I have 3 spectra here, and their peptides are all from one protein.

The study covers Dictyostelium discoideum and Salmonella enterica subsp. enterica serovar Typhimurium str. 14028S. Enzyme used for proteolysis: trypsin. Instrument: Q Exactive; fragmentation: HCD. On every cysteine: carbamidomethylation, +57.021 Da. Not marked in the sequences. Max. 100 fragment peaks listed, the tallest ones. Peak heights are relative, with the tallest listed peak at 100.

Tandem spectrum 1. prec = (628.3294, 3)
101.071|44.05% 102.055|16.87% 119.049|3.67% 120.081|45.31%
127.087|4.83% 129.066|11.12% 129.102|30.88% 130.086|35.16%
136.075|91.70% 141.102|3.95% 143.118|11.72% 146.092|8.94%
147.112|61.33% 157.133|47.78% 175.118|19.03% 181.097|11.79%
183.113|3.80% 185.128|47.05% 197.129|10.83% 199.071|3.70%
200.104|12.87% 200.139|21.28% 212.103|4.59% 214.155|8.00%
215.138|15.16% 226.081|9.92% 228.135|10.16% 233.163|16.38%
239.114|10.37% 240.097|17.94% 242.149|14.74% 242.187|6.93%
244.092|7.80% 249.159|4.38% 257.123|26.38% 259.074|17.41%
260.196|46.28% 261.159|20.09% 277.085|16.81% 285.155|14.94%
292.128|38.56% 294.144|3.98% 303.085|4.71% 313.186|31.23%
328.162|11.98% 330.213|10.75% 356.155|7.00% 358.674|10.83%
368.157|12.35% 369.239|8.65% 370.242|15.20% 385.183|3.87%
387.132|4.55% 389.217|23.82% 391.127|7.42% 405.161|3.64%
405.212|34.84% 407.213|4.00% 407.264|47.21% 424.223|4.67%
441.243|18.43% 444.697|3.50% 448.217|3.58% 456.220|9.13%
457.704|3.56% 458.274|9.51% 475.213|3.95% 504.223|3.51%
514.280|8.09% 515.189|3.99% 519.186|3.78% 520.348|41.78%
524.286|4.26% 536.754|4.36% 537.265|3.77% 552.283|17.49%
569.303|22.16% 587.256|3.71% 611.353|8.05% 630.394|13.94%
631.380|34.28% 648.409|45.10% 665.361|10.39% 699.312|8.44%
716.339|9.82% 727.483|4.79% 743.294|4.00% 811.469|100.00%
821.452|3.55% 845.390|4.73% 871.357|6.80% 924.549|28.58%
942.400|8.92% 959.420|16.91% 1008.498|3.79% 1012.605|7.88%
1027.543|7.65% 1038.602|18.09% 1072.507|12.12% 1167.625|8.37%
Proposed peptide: IAQQQM[+15.9949]ENLYQLFIK (confident)
Labelled peaks: [(147.112, "y1"), (260.196, "y2"), (407.264, "y3"), (520.348, "y4"), (648.409, "y5"), (811.469, "y6"), (924.549, "y7"), (1038.602, "y8"), (185.128, "b2"), (313.186, "b3"), (441.243, "b4"), (569.303, "b5"), (716.339, "b6"), (959.420, "b8"), (1072.507, "b9"), (129.102, "y1-H2O"), (130.086, "y1-NH3"), (242.187, "y2-H2O"), (631.380, "y5-NH3"), (699.312, "b6-NH3"), (942.400, "b8-NH3"), (157.133, "a2"), (200.104, "int AQ"), (200.139, "int NL-CO"), (214.155, "int QL-CO"), (226.081, "int EN-H2O"), (228.135, "int NL"), (233.163, "int LF-CO"), (242.149, "int QL"), (244.092, "int EN"), (257.123, "int QQ"), (259.074, "int M[+15.9949]E-H2O"), (261.159, "int LF"), (277.085, "int M[+15.9949]E"), (292.128, "int YQ"), (328.162, "int AQQ"), (385.183, "int QQQ"), (389.217, "int QLF"), (391.127, "int M[+15.9949]EN"), (405.212, "int LYQ"), (456.220, "int AQQQ"), (519.186, "int QM[+15.9949]EN"), (552.283, "int YQLF"), (101.071, "imm. Q"), (102.055, "imm. E"), (120.081, "imm. F"), (136.075, "imm. Y")]

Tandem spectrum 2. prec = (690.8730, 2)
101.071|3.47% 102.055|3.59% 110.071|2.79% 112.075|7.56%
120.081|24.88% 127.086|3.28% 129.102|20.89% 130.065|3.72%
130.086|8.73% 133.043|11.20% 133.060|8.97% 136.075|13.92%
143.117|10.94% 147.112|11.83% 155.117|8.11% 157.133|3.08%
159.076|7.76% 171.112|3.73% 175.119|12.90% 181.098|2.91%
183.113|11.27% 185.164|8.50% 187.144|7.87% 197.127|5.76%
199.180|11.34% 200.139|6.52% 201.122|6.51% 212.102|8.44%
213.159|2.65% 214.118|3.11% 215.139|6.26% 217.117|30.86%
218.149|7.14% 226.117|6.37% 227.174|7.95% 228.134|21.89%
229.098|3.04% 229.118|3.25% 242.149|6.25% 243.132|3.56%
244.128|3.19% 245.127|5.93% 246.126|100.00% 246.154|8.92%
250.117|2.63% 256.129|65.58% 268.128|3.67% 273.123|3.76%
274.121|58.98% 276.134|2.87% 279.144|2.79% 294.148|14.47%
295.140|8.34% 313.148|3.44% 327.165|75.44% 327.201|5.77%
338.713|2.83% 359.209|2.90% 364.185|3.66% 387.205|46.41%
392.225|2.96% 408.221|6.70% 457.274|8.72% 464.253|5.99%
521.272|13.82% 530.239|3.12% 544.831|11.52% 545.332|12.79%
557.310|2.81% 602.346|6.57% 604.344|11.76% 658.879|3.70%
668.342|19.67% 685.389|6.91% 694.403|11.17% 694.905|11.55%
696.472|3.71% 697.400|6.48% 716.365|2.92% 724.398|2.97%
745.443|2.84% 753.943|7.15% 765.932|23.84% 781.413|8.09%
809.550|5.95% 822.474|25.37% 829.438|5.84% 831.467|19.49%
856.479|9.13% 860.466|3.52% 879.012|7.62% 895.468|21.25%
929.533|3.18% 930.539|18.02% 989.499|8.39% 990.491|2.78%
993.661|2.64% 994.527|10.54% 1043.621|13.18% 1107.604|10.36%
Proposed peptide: CLLVNIFGGIM[+15.9949]K (confident)
Labelled peaks: [(147.112, "y1"), (294.148, "y2"), (464.253, "y4"), (521.272, "y5"), (668.342, "y6"), (895.468, "y8"), (994.527, "y9"), (274.121, "b2"), (387.205, "b3"), (860.466, "b7"), (129.102, "y1-H2O"), (130.086, "y1-NH3"), (457.274, "y5-CH4SO"), (604.344, "y6-CH4SO"), (831.467, "y8-CH4SO"), (930.539, "y9-CH4SO"), (1043.621, "y10-CH4SO"), (602.346, "y11-NH3²⁺"), (133.043, "a1"), (246.126, "a2"), (359.209, "a3"), (228.134, "int GGI"), (327.201, "int LVN"), (120.081, "imm. F")]

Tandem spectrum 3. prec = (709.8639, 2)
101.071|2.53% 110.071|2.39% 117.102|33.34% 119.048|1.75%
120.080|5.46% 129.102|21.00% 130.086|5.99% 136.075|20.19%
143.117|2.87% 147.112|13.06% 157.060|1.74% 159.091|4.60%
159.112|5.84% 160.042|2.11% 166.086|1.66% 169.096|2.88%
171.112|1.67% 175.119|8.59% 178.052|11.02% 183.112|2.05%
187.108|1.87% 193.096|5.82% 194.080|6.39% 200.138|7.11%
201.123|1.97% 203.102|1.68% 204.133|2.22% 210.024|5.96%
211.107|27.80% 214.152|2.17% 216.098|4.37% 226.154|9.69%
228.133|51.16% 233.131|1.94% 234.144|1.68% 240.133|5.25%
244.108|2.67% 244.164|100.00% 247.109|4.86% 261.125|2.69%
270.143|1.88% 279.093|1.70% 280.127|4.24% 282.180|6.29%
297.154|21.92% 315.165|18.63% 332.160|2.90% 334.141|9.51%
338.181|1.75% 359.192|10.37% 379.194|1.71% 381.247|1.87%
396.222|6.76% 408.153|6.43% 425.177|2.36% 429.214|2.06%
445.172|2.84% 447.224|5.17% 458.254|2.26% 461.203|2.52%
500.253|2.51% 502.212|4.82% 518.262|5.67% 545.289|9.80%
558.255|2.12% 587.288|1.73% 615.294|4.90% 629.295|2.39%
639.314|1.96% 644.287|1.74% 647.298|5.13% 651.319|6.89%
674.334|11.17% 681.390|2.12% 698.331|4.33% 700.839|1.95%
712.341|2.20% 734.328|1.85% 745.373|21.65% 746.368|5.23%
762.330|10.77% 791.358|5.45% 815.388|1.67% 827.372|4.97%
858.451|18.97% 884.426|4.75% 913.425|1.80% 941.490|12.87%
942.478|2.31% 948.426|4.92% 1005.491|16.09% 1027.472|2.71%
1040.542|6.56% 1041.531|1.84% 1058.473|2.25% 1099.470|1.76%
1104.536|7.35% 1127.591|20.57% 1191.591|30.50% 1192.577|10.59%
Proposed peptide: VQSVM[+15.9949]LAESVDPK (confident)
Labelled peaks: [(147.112, "y1"), (244.164, "y2"), (359.192, "y3"), (458.254, "y4"), (545.289, "y5"), (674.334, "y6"), (745.373, "y7"), (858.451, "y8"), (1005.491, "y9"), (1191.591, "y11"), (228.133, "b2"), (315.165, "b3"), (129.102, "y1-H2O"), (130.086, "y1-NH3"), (226.154, "y2-H2O"), (941.490, "y9-CH4SO"), (1127.591, "y11-CH4SO"), (587.288, "y11-H2O²⁺"), (651.319, "y12-H2O²⁺"), (211.107, "b2-NH3"), (297.154, "b3-H2O"), (396.222, "b4-H2O"), (681.390, "b7-CH4SO"), (200.138, "a2"), (159.112, "int SV-CO"), (169.096, "int SV-H2O"), (187.108, "int SV"), (216.098, "int QS"), (233.131, "int M[+15.9949]L-CO"), (247.109, "int VM[+15.9949]"), (261.125, "int M[+15.9949]L"), (332.160, "int M[+15.9949]LA"), (334.141, "int SVM[+15.9949]"), (447.224, "int SVM[+15.9949]L"), (461.203, "int M[+15.9949]LAE"), (101.071, "imm. Q")]

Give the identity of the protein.
Succinate--CoA ligase [GDP-forming] subunit beta, mitochondrial (scsB, Q869S7, Dictyostelium discoideum).

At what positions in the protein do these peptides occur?
VQSVMLAESVDPK (126-138), IAQQQMENLYQLFIK (209-223), CLLVNIFGGIMK (346-357).

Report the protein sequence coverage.
The sequence coverage is 40 of 420 residues, equal to 10%.